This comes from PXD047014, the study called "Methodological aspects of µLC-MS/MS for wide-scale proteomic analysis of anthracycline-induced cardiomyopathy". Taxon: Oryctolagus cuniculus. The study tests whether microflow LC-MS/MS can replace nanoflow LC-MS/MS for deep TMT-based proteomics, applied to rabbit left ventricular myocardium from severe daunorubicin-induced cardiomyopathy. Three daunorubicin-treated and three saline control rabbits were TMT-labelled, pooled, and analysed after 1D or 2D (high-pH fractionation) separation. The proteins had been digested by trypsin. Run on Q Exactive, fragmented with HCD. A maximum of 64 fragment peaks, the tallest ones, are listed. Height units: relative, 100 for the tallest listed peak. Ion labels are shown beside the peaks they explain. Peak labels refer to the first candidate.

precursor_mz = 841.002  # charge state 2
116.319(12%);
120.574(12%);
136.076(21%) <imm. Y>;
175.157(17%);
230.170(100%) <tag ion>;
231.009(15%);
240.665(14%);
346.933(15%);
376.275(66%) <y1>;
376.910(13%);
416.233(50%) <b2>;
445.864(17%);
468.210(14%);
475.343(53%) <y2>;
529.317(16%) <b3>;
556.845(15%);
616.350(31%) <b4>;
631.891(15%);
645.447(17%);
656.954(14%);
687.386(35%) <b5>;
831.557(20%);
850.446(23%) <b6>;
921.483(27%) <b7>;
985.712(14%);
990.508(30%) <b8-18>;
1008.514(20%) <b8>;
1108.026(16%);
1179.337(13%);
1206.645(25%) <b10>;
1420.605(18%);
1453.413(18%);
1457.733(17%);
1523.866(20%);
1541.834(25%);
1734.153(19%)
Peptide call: (tmt)-GELSAYASVVVK(tmt) [0.99]
Molecular formula: C71[13C]8H131N15[15N]2O22
Theoretical neutral mass: 1679.9864 Da
Intensity explained: 57%
Protein match: Myomesin-1 (MYOM1, A0A5F9DAG5)
Location: 382-393
Taxon: Oryctolagus cuniculus
Residues the ladder does not order: G1-E2